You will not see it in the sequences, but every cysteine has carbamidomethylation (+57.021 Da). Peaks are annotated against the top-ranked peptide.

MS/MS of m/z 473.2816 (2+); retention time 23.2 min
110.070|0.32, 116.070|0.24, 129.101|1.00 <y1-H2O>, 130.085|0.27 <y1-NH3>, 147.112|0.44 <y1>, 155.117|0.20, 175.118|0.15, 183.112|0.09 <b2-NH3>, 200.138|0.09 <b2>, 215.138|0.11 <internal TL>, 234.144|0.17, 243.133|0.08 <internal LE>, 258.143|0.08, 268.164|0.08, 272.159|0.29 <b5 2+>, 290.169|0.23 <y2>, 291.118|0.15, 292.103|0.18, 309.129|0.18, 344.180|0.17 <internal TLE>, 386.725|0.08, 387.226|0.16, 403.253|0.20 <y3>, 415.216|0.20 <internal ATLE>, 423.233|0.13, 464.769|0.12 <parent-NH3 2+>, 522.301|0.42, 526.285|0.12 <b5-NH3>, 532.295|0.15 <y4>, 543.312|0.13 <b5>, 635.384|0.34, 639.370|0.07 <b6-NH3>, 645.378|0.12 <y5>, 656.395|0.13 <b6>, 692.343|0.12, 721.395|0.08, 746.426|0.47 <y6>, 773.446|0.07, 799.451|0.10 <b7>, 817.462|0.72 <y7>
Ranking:
* KATLEIE[Methyl]K, probability 90%
Modified residues: methylation on E7 | Molecular formula: C42H76N10O14 | Precursor mass error: -5.9 ppm | Backbone bonds with an ion: 7 of 7 | Protein: Histone H1 (Fjoh_4227, A5FC40) | Position in protein: 36-43 | Neutral mass: 944.549 Da | Residues the ladder does not order: none

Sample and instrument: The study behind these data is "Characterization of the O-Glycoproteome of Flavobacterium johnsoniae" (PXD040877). The sample analysed here came from Flavobacterium johnsoniae UW101. The sample: strain: UW101; material: soluble fraction; extract: SDS-PAGE gel bands, trypsin digest. The protein sample was treated with trypsin for digestion. Analysis was carried out on Orbitrap Fusion Lumos.